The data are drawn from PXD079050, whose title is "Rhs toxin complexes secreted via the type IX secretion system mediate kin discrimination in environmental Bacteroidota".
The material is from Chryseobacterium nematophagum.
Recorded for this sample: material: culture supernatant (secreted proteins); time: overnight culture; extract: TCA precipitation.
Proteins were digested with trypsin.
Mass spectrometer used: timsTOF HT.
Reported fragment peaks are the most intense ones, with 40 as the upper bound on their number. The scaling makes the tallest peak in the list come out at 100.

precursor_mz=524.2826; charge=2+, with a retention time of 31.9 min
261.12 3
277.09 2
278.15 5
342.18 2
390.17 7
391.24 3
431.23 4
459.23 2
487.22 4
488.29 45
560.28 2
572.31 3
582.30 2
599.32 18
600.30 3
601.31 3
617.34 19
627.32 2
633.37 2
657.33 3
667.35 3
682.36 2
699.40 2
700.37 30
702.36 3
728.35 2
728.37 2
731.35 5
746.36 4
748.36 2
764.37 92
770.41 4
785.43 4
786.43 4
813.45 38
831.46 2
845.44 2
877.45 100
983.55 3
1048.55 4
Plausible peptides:
1) AVIM[Oxidation]EPIMK [99%]
Elemental formula: C46H82N10O13S2
Monoisotopic mass: 1046.5504 Da
Mass error: +0.2 ppm
Intensity explained: 86%
Bond coverage: 6 of 8
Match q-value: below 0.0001
Species: Chryseobacterium nematophagum
Observed mass: 1046.551 Da
Residues whose order the peaks leave open: A1-V2, M8-K9
Fragment assignments: y7 (877.45), y6 (764.37), y4 (488.29), y7-CH4SO (813.45), y6-CH4SO (700.37), y5 (617.34), y5-H2O (599.32), int(IM[Oxidation]E) (390.17), y2 (278.15), int(IM[Oxidation]EP) (487.22), b7 (770.41), y6-H2O (746.36), b4 (431.23), b6 (657.33), y2-NH3 (261.12), y3 (391.24), b5 (560.28), int(M[Oxidation]E) (277.09)